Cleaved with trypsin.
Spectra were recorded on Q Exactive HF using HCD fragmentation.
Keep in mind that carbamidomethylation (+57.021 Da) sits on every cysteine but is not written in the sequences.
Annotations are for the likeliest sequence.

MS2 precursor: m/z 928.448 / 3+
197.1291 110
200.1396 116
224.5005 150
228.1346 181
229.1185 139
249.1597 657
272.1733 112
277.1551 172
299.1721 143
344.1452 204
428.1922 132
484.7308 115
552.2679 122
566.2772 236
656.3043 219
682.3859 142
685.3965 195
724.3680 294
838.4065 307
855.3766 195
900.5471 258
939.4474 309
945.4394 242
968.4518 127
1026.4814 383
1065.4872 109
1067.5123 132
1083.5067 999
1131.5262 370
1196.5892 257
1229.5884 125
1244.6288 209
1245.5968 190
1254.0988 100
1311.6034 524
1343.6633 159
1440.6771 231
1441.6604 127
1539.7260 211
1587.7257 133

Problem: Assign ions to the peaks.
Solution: VE internal at 229.12, a2 at 249.16, b2 at 277.16, VED internal at 344.15, y12^2 at 656.30, y6 at 724.37, y7 at 838.41, y8 at 939.45, b8 at 945.44, y9 at 1026.48, y10-H2O at 1065.49, y10 at 1083.51, b9 at 1131.53, y11 at 1196.59, b10 at 1244.63, y22-NH3^2 at 1245.60, y22^2 at 1254.10, y12 at 1311.60, b11 at 1343.66, y13 at 1440.68, y14 at 1539.73, b13 at 1587.73

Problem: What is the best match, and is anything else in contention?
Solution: IYPDRDGQWIVEDLGSTNGTYLDR
Match confidence: secure
Alternatives: nothing close

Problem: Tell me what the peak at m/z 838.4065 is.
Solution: At m/z 838.4065 the ion is y7, which denotes the last 7 residues (NGTYLDR), charge 1+.